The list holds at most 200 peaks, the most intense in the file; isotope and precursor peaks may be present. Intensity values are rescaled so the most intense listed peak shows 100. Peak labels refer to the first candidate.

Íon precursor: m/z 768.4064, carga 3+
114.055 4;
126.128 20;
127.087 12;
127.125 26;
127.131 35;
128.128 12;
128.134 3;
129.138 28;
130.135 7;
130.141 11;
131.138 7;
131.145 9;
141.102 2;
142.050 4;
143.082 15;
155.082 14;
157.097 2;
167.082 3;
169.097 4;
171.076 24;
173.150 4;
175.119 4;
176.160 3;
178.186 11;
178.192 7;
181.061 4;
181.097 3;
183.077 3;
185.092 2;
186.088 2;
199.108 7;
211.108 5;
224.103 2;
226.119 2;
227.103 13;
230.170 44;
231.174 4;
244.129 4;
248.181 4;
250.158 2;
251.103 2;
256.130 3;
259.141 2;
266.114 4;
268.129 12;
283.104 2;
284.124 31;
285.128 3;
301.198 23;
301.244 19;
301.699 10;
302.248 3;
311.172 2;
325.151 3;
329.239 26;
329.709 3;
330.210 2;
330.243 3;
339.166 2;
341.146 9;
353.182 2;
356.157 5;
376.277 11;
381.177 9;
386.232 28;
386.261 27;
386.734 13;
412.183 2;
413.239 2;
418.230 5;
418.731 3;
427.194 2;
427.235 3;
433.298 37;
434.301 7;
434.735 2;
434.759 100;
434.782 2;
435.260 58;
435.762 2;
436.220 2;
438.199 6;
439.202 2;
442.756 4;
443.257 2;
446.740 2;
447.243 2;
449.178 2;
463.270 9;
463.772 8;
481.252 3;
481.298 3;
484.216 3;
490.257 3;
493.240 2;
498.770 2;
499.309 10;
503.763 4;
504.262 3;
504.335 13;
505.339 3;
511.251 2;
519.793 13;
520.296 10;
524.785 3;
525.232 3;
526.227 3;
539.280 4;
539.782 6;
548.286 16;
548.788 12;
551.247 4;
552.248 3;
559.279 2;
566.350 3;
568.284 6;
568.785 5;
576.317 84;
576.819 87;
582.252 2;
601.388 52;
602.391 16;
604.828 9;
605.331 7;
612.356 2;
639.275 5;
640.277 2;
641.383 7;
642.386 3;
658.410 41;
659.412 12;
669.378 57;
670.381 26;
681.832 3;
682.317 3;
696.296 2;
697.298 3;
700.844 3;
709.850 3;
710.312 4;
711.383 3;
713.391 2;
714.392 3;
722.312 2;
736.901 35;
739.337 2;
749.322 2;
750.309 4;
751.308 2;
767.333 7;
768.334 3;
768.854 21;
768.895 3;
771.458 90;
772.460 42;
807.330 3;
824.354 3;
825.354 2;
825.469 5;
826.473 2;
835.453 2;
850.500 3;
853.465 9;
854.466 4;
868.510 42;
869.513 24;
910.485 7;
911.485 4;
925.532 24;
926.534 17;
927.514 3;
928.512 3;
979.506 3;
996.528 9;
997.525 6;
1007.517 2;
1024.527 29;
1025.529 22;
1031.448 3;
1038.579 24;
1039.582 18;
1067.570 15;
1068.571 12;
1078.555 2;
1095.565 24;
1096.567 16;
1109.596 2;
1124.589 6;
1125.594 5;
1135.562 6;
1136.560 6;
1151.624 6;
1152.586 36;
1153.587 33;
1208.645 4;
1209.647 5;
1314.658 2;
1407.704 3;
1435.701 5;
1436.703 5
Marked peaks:
y(1) +K(tmt)	376.277
y(2) +G	433.298
y(3) +A	504.335
y(4) +P	601.388
y(4) 2+	301.198
y(5) +G	658.410
y(5) 2+	329.709
y(6) +P(ox)	771.458
y(6) 2+	386.232
y(7) +P	868.510
y(7) 2+	434.759
y(8) +G	925.532
y(8) 2+	463.270
y(9) +P(ox)	1038.579
y(9) 2+	519.793
y(10) +P(ox)	1151.624
y(10) 2+	576.317
y(11) +G	1208.645
y(11) 2+	604.828
b(1) +(tmt)-V	329.239
b(2) +G	386.261
b(3) +P(ox)	499.309
b(4) +P(ox)	612.356
b(5) +G	669.378
b(7) +PS	853.465
b(8) +G	910.485
b(9) +N	1024.527
b(10) +A	1095.565
b(11) +G	1152.586
b(14) +P(ox)P(ox)G	1435.701
y(5)-NH3	641.383
b(3)-H2O	481.298
b(7)-H2O	835.453
b(11)-NH3	1135.562
a(1)	301.244
a(7)	825.469
a(9)	996.528
a(10)	1067.570
a(11)	1124.589
a(14)	1407.704
internal-GP-CO	127.087
internal-PA-CO	141.102
internal-GP(ox)-CO	143.082
internal-GP	155.082
internal-PS-CO	157.097
internal-PS-H2O	167.082
internal-PA	169.097
internal-GP(ox)	171.076
internal-PS	185.092
internal-NA	186.088
internal-P(ox)P(ox)-CO	199.108
internal-PP(ox)	211.108
internal-GPA	226.119
internal-P(ox)P(ox)	227.103
internal-P(ox)GP	268.129
internal-GP(ox)P(ox)	284.124
internal-GPP(ox)G	325.151
internal-P(ox)GPA	339.166
internal-GP(ox)P(ox)G	341.146
internal-PSGN	356.157
internal-P(ox)P(ox)GP	381.177
internal-P(ox)GPSG	412.183
internal-PSGNA	427.194
internal-PP(ox)GPA	436.220
internal-P(ox)GPP(ox)G	438.199
internal-PSGNAG	484.216
internal-PP(ox)GPAG	493.240
internal-P(ox)P(ox)GPSG	525.232
internal-P(ox)GPSGN	526.227
internal-P(ox)P(ox)GPP(ox)G	551.247
tag ion	230.170
reporter	126.128
reporter	127.125
reporter	127.131
reporter	128.128
reporter	128.134
reporter	129.138
reporter	130.135
reporter	130.141
reporter	131.138
reporter	131.145
tag ion M+1	231.174
internal-GP(ox)P(ox) M+1	285.128
y(4) 2+ M+1	301.699
a(1) M+1	302.248
y(5) 2+ M+1	330.210
b(1) M+1	330.243
y(6) 2+ M+1	386.734
y(2) M+1	434.301
y(7) 2+ M+1	435.260
y(7) 2+ M+2	435.762
internal-P(ox)GPP(ox)G M+1	439.202
y(8) 2+ M+1	463.772
y(3) M+1	505.339
y(9) 2+ M+1	520.296
y(10) 2+ M+1	576.819
y(4) M+1	602.391
y(11) 2+ M+1	605.331
y(5)-NH3 M+1	642.386
y(5) M+1	659.412
b(5) M+1	670.381
y(6) M+1	772.460
a(7) M+1	826.473
b(7) M+1	854.466
y(7) M+1	869.513
b(8) M+1	911.485
y(8) M+1	926.534
a(9) M+1	997.525
b(9) M+1	1025.529
y(9) M+1	1039.582
a(10) M+1	1068.571
b(10) M+1	1096.567
a(11) M+1	1125.594
b(11)-NH3 M+1	1136.560
b(11) M+1	1153.587
y(11) M+1	1209.647
b(14) M+1	1436.703
Best hit: (tmt)-VGP(ox)P(ox)GPSGNAGP(ox)P(ox)GPP(ox)GPAGK(tmt)
Confidence in the match: 0.75
Competing matches: none close
Precursor neutral mass: 2302.197 Da

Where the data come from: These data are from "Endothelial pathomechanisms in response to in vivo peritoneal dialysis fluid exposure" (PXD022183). The sample was obtained from Homo sapiens. Enzymatic digestion was performed using trypsin. Fragmentation was carried out by HCD, with Q Exactive as the instrument.